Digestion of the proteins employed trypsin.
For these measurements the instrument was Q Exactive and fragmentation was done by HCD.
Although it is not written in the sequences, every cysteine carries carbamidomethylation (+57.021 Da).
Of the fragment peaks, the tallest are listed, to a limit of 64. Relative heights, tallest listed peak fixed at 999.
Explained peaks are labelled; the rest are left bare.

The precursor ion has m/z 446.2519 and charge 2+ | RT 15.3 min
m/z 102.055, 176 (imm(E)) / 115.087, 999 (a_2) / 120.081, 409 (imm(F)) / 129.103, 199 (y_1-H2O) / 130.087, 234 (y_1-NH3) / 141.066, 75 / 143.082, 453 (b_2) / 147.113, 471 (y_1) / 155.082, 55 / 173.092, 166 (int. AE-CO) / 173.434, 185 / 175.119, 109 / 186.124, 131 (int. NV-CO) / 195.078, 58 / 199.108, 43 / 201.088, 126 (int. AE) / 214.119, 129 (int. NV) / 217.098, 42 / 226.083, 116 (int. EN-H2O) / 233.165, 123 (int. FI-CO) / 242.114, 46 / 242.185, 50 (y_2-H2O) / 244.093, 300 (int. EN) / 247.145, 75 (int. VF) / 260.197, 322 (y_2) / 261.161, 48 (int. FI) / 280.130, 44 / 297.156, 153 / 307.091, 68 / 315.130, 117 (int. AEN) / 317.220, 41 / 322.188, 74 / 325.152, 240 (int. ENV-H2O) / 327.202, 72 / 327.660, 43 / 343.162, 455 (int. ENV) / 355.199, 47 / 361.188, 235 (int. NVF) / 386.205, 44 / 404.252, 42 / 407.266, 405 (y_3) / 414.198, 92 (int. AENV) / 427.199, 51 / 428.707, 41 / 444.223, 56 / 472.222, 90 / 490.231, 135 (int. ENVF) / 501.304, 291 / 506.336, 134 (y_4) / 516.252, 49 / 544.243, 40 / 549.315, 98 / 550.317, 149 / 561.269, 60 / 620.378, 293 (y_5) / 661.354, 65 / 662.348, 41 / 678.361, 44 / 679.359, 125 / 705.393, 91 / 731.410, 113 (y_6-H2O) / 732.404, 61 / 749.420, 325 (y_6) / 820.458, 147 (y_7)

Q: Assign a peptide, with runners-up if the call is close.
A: AAENVFIK
Match confidence: confident, 99%

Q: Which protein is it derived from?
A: Uncharacterized protein At2g27730, mitochondrial (At2g27730, Q9ZUX4), residues 26 to 33 (not unique: other genes encoding it, 1).

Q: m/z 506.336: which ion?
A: The m/z 506.336 peak is y_4, meaning the last 4 residues (VFIK), charge 1+.

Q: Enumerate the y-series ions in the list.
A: y1, y2, y3, y4, y5, y6 and y7.

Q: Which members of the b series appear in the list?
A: b2.